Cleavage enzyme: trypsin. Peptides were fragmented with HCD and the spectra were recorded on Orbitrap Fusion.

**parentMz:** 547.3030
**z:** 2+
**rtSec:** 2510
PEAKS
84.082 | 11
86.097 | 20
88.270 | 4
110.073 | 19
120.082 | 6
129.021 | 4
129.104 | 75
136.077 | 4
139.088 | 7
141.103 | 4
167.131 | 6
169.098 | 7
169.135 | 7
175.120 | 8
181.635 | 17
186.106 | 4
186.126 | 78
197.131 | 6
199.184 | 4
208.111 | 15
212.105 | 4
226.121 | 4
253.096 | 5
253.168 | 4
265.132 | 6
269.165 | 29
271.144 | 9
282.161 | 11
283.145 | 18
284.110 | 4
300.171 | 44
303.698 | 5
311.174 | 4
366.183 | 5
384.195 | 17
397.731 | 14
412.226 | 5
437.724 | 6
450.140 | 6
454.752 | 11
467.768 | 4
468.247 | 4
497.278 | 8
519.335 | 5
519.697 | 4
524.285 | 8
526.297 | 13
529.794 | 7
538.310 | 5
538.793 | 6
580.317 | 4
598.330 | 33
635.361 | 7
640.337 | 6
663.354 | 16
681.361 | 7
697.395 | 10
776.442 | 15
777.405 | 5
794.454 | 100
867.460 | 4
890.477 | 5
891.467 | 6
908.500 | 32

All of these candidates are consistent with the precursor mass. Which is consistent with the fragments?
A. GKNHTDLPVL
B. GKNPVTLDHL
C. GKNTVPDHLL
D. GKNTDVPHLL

GKNPVTLDHL (B).

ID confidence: firm
Labelled peaks: 84.082 imm(K-NH3), 86.097 imm(L/I), 110.073 imm(H), 169.098 b2-NH3, 169.135 PV-CO internal, 186.126 b2, 197.131 PV internal, 212.105 NP internal, 253.096 DH internal, 269.165 y2, 282.161 b3-H2O, 283.145 b3-NH3, 300.171 b3, 311.174 NPV internal, 366.183 y3-H2O, 384.195 y3, 397.731 y7(2+), 412.226 NPVT internal, 454.752 y8(2+), 497.278 y4, 526.297 PVTLD internal, 538.310 precursor-H2O(2+), 538.793 precursor-NH3(2+), 580.317 b6-NH3, 598.330 y5, 663.354 PVTLDH internal, 697.395 y6, 776.442 y7-H2O, 794.454 y7, 890.477 y8-H2O, 891.467 y8-NH3, 908.500 y8